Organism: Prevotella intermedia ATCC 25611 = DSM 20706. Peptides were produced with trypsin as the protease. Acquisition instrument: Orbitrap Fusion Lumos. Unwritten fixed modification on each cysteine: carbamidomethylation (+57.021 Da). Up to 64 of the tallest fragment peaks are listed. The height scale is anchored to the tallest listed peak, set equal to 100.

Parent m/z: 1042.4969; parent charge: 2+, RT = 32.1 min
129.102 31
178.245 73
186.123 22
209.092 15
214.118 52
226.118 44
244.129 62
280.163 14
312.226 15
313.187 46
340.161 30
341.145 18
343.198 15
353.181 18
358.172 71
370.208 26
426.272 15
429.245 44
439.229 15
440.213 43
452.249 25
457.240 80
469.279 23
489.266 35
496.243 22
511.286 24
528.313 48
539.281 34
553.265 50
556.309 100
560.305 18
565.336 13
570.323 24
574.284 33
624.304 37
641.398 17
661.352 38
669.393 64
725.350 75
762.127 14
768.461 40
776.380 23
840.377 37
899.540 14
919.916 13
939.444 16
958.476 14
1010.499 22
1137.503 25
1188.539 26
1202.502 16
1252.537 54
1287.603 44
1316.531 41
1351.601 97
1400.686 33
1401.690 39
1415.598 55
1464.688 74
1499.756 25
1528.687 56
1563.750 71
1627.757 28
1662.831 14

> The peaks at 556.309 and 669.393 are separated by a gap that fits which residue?
The gap is 113.084, which matches leucine or isoleucine (L/I), residue mass 113.084.

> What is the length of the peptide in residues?
The peptide is 19 residues long.

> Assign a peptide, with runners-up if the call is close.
{"DKNVVIVDDM(ox)VDTAGTM(ox)TK": "99%"}

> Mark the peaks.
{"556.309": "b5", "1351.601": "y13-64", "457.240": "b4", "725.350": "y7", "1464.688": "y14-64", "358.172": "b3", "1563.750": "y15-64", "669.393": "b6", "244.129": "b2", "1528.687": "y14", "1415.598": "y13", "1252.537": "y12-64", "214.118": "int. NV", "553.265": "y5", "528.313": "a5", "313.187": "int. NVV", "226.118": "b2-18", "429.245": "a4", "440.213": "b4-17", "1316.531": "y12", "768.461": "b7", "661.352": "y7-64", "624.304": "y6", "840.377": "y8", "489.266": "y5-64", "539.281": "b5-17", "129.102": "y1-18", "340.161": "b3-18", "1627.757": "y15", "1137.503": "y11-64", "776.380": "y8-64", "496.243": "y4", "186.123": "int. NV-28", "1010.499": "p-64(2+)", "560.305": "y6-64", "341.145": "b3-17", "641.398": "a6", "939.444": "y9", "439.229": "b4-18", "312.226": "int. VVI", "426.272": "int. NVVI", "1662.831": "y16-64"}

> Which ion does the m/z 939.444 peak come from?
m/z 939.444 is due to y9, that is, the last 9 residues (VDTAGTMTK), charge 1+.

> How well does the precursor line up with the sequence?
Referenced to the computed m/z of 1042.4979, the error is -1.0 ppm.